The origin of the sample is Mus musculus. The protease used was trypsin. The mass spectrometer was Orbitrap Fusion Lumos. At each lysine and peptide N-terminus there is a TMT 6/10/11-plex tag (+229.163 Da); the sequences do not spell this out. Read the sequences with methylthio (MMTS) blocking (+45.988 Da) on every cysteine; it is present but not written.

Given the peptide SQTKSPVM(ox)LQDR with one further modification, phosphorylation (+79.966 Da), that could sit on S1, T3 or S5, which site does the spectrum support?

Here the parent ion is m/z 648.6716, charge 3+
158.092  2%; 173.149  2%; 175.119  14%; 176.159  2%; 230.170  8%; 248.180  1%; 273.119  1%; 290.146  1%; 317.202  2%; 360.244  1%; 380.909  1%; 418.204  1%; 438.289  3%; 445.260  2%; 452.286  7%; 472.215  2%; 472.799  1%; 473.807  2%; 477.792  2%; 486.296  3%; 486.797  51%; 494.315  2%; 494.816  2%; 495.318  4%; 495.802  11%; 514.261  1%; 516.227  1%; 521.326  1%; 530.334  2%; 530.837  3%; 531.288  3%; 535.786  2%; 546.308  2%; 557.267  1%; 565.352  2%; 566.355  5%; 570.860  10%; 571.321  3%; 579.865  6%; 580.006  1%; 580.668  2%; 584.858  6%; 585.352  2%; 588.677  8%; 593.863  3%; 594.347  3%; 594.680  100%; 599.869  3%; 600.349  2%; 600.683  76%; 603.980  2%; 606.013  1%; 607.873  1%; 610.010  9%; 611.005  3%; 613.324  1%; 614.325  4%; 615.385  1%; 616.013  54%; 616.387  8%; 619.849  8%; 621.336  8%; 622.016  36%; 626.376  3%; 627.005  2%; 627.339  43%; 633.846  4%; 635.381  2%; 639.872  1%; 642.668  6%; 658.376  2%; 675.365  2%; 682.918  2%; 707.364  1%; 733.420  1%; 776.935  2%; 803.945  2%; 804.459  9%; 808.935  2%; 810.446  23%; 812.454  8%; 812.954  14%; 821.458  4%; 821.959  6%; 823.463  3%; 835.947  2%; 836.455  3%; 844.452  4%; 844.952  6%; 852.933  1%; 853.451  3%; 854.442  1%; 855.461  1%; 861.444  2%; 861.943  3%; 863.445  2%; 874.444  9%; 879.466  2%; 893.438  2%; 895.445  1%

So it is S5: SQTKS(ph)PVM(ox)LQDR. ion(s): b4 2+ at 452.286 and b3 at 546.308 | fits: S5 | does not fit: T3. When tested against b1 at 317.202, b2 at 445.260 and b4 2+ at 452.286, the placement at S5 holds and the placement at S1 does not.

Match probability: 0.99
Matched peaks: y1-NH3 158.092, y1 175.119, intact tag 230.170, y2-NH3 273.119, y2 290.146, b1 317.202, y3 418.204, b2 445.260, b4 2+ 452.286, b5-H3PO4 2+ 486.797, y4-NH3 514.261, y4 531.288, b5 2+ 535.786, b3 546.308, b7-H3PO4 2+ 584.858, y5-CH4SO 614.325, precursor-H3PO4 3+ 616.013, precursor-CH4SO 3+ 627.339, b7 2+ 633.846, precursor-H2O 3+ 642.668, b8-H3PO4 2+ 658.376, b8 2+ 707.364, y7-CH4SO 810.446, b11-H3PO4 2+ 836.455, y7 874.444